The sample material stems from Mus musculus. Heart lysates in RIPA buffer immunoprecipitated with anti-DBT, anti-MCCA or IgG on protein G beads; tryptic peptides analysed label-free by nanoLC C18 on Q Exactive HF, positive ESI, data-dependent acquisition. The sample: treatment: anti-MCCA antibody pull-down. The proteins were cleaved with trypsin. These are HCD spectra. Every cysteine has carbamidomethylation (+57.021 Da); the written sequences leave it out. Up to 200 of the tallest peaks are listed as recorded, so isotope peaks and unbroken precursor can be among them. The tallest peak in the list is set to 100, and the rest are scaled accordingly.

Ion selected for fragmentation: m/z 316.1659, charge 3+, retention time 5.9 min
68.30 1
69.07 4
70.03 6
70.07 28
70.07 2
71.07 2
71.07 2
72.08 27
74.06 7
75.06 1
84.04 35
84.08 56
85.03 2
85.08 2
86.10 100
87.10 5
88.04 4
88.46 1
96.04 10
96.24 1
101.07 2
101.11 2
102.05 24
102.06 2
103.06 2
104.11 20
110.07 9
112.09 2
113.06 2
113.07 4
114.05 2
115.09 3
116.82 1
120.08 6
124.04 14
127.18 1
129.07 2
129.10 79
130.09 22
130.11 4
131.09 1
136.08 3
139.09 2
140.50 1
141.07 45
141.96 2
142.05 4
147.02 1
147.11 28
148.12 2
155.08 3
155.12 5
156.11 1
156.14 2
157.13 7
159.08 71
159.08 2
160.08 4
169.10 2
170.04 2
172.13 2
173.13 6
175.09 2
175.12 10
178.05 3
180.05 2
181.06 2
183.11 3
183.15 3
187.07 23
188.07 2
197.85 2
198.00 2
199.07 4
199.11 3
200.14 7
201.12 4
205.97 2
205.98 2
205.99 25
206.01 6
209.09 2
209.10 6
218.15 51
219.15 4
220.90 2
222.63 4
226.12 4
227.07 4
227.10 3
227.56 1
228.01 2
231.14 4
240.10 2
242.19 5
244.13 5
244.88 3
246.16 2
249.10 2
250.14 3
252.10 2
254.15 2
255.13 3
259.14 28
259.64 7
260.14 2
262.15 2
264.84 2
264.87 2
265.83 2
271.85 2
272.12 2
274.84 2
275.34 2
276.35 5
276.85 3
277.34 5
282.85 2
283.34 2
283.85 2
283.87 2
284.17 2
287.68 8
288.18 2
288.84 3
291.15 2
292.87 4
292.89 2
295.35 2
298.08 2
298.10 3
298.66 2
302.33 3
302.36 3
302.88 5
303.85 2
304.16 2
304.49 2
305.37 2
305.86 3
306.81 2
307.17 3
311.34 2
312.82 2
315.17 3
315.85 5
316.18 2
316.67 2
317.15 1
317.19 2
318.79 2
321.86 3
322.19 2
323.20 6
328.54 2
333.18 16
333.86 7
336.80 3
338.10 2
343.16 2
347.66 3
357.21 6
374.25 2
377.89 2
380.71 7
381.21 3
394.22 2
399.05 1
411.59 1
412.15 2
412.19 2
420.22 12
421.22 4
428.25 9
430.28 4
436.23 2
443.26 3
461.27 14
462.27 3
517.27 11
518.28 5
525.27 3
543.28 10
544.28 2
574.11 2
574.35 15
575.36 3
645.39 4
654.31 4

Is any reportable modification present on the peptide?
No.

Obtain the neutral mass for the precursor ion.
945.476 Da, from (m/z − 1.00728) × 3.

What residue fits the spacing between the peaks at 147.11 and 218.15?
The difference is 71.04, which corresponds to alanine (A), residue mass 71.04.

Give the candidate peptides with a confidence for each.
{"DQEIAATAK": "strong, 90%"}

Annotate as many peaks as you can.
y1++ = 74.06; immonium E-H2O = 84.04; immonium K-NH3 = 84.08; immonium K-NH3 isotope = 85.08; immonium L/I = 86.10; immonium L/I isotope = 87.10; a1 = 88.04; immonium Q = 101.07; immonium K = 101.11; immonium E = 102.05; immonium E isotope = 103.06; y1-H2O = 129.10; y1-NH3 = 130.09; y1-H2O isotope = 130.11; y1-NH3 isotope = 131.09; y1 = 147.11; y1 isotope = 148.12; y2-H2O = 200.14; y2-NH3 = 201.12; y2 = 218.15; y2 isotope = 219.15; y5-NH3++ = 222.63; AAT-H2O internal = 226.12; b2-NH3 = 227.07; y5++ = 231.14; AAT internal = 244.13; y6++ = 287.68; y6++ isotope = 288.18; AATA internal = 315.17; IAAT internal = 357.21; y5-H2O = 443.26; y5 = 461.27; y5 isotope = 462.27; y6 = 574.35; y6 isotope = 575.36

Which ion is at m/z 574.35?
Ion y6 is the peak at m/z 574.35: the last 6 residues (IAATAK), charge 1+.

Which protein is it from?
TBC1 domain family member 31 (Tbc1d31, Q6NXY1), residues 807 to 815.